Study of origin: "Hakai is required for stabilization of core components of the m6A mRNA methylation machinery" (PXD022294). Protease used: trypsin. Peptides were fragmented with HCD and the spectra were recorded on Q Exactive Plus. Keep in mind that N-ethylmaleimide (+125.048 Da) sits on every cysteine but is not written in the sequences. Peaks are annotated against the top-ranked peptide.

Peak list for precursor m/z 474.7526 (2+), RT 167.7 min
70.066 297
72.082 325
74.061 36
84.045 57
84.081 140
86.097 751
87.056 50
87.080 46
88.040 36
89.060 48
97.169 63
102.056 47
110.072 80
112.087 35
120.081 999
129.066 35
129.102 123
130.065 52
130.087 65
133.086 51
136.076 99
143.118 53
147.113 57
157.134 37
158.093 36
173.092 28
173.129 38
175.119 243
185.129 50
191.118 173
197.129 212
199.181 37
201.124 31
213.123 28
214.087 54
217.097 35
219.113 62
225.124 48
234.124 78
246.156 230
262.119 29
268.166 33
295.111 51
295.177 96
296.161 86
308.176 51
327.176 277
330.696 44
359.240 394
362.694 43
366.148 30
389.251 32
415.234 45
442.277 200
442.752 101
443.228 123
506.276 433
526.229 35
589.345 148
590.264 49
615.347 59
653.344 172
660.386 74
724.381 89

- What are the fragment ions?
  a1: 84.045
immonium L/I: 86.097
immonium R-NH3: 112.087
immonium F: 120.081
internal LA-CO: 157.134
y1-NH3: 158.093
y1: 175.119
internal LA: 185.129
internal AF-CO: 191.118
a2: 197.129
internal AF: 219.113
b2: 225.124
y2: 246.156
a3: 268.166
internal FM[Oxidation]: 295.111
y5-CH4SO++: 295.177
b3: 296.161
y5++: 327.176
y6-CH4SO++: 330.696
y3: 359.240
y6++: 362.694
internal AFM[Oxidation]: 366.148
a4: 415.234
y4-CH4SO: 442.277
prec-CH4SO++: 442.752
b4: 443.228
y4: 506.276
y5-CH4SO: 589.345
b5: 590.264
y5: 653.344
y6-CH4SO: 660.386
y6: 724.381

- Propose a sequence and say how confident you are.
  [Gln->pyro-Glu]-QLAFM[Oxidation]LAR, near certain, 99%